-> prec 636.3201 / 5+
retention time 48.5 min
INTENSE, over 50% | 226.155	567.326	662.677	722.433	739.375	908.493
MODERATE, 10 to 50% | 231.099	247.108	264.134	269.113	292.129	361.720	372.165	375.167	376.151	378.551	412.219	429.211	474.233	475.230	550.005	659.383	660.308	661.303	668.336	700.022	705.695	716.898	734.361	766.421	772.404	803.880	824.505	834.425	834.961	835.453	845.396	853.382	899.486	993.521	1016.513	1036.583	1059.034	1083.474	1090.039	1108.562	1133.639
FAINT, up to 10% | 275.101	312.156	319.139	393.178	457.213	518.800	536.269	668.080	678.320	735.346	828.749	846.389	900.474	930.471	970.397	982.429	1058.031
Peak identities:
226.155  int PK
231.099  int TE
264.134  a2
275.101  b2-NH3
292.129  b2
361.720  y7++
372.165  int WGQ
375.167  b3-H2O
376.151  b3-NH3
378.551  y11+++
393.178  b3
412.219  int PKGE
474.233  b4-H2O
518.800  y10++
567.326  y11++
659.383  y13++
660.308  b5-H2O
661.303  b5-NH3
662.677  y19+++
678.320  b5
705.695  y20+++
716.898  y14++
722.433  y7
735.346  b6
739.375  y21+++
766.421  y15++
772.404  y22+++
834.961  y16++
845.396  b7-H2O
846.389  b7-NH3
899.486  y17++
908.493  y9
993.521  y19++
1036.583  y10
1058.031  y20++
1108.562  y21++
1133.639  y11
Leading candidate: QYTVWGQVTEGMEHVDALPKGEPPRAPGK (0.99)
Theoretical neutral mass: 3176.5713 Da | Mass error: -2.3 ppm | Explained intensity: 71% | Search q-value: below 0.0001 | Protein match: Peptidyl-prolyl cis-trans isomerase (CCNA_01655, A0A0H3C7Y1) | Protein positions: 117-145 | Organism: Caulobacter vibrioides | Precursor neutral mass: 3176.564 Da

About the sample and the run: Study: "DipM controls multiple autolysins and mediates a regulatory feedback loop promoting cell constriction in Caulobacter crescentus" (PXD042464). Species sampled: Caulobacter vibrioides. Recorded for this sample: strain: NA1000 derivative; material: cells; extract: anti-FLAG co-immunoprecipitation after formaldehyde crosslinking. Enzyme: trypsin. Spectra from Q Exactive Plus, fragmentation method HCD.